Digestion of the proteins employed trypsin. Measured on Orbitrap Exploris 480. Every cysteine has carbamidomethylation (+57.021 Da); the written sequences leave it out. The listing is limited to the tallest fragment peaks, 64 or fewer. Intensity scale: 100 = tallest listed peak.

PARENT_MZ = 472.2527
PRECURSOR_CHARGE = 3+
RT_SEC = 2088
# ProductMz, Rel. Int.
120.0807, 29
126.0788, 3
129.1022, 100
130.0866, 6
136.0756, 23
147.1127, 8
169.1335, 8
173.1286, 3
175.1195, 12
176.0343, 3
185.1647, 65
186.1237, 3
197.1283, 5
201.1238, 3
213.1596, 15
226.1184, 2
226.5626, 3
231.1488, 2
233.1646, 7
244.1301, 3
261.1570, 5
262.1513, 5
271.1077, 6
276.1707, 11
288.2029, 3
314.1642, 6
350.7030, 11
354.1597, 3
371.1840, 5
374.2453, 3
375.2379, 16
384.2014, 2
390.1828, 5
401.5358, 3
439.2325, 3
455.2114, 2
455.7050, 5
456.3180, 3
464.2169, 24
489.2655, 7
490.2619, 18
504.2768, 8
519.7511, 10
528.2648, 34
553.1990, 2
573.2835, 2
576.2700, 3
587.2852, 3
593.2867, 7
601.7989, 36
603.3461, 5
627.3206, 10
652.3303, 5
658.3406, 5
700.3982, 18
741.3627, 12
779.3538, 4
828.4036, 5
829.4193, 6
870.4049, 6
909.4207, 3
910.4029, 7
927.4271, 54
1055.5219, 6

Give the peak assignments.
y1 (175.1195), y2 (262.1513), y3 (375.2379), y4 (490.2619), y5 (627.3206), y5^2 (314.1642), y6 (741.3627), y6^2 (371.1840), y7 (870.4049), y8 (927.4271), y8^2 (464.2169), y9 (1055.5219), y9^2 (528.2648), y10^2 (601.7989), y10^3 (401.5358), y11^2 (658.3406), y11^3 (439.2325), b2 (213.1596), y8-18 (909.4207), y8-17 (910.4029), y8-18^2 (455.2114), y8-17^2 (455.7050), y9-17^2 (519.7511), y10-17^2 (593.2867), a2 (185.1647), internal LS-28 (173.1286), internal KG (186.1237), internal LS (201.1238), internal FK (276.1707), imm. F (120.0807)

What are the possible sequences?
1. VIFKGENHDLSR	99%